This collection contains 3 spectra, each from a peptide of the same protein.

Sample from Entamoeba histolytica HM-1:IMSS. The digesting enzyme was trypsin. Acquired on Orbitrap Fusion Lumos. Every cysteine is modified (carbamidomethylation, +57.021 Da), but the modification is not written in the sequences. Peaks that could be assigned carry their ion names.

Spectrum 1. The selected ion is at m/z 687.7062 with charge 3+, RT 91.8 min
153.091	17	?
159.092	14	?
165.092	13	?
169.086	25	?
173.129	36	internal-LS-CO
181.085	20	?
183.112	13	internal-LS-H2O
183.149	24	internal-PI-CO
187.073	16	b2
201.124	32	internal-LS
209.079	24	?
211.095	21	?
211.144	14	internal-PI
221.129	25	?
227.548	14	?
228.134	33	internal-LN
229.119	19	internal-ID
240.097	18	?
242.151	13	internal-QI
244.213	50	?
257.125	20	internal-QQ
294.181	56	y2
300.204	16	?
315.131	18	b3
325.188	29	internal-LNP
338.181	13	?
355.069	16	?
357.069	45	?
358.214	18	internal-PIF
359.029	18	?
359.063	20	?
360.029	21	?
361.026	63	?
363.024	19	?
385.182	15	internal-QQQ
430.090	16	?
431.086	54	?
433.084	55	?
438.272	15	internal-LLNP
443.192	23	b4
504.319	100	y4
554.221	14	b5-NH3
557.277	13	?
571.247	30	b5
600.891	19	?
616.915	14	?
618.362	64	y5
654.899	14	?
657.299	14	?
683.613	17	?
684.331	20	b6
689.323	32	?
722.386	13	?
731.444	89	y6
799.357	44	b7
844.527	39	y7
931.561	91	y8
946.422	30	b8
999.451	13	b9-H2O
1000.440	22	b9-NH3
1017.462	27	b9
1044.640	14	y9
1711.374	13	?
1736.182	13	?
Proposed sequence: ADQQQIDFALSLLNPIFK [99%]

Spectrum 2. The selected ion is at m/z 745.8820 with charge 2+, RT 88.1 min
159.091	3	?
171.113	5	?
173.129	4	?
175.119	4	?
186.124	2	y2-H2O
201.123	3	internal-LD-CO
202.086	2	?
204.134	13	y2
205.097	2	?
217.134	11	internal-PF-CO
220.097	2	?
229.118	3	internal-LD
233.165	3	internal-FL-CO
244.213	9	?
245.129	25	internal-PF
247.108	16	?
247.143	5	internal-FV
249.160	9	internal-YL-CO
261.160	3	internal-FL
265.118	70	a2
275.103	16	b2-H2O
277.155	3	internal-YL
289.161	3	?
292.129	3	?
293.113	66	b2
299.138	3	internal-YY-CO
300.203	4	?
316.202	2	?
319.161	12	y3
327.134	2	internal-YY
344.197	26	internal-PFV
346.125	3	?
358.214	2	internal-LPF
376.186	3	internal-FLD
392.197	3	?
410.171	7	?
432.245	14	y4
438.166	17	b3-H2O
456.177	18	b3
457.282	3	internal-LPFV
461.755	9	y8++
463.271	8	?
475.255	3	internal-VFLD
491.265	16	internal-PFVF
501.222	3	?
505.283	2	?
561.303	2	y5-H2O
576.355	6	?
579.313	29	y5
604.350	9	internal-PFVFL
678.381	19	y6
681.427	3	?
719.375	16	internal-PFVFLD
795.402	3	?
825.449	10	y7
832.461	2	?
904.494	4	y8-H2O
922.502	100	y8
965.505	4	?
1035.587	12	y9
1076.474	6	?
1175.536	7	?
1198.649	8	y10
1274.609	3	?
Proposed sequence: EYYLPFVFLDGK [99%]

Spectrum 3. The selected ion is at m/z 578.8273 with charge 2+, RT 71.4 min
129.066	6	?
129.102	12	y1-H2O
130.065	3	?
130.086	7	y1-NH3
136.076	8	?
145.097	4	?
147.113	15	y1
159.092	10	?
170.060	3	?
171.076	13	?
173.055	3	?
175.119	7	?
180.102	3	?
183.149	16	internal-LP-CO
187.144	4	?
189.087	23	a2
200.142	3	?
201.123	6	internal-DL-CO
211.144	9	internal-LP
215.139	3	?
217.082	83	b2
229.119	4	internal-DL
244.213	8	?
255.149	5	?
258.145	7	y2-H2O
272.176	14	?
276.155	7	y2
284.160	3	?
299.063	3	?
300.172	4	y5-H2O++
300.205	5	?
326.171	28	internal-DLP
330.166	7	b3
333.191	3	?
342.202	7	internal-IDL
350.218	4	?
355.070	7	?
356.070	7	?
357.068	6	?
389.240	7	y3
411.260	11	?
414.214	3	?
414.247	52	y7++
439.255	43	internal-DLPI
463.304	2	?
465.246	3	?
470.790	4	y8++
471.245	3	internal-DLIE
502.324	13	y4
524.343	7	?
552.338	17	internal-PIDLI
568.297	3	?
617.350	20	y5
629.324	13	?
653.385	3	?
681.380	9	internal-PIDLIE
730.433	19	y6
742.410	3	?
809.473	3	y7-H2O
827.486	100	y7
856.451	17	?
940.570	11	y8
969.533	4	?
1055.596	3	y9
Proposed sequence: TDLPIDLIEK [99%]
Likely also present: WINLPELDR (2+, m/z 578.31): y1 175.119, b3 414.214, y5 629.324, y6 742.410, y7 856.451, y8 969.533

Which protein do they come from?
VWFA domain-containing protein (EHI_081290, C4M5B4).

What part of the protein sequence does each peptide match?
EYYLPFVFLDGK (596-607), ADQQQIDFALSLLNPIFK (608-625), TDLPIDLIEK (648-657).

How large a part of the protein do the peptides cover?
Of 713 residues, they cover 40 (6%).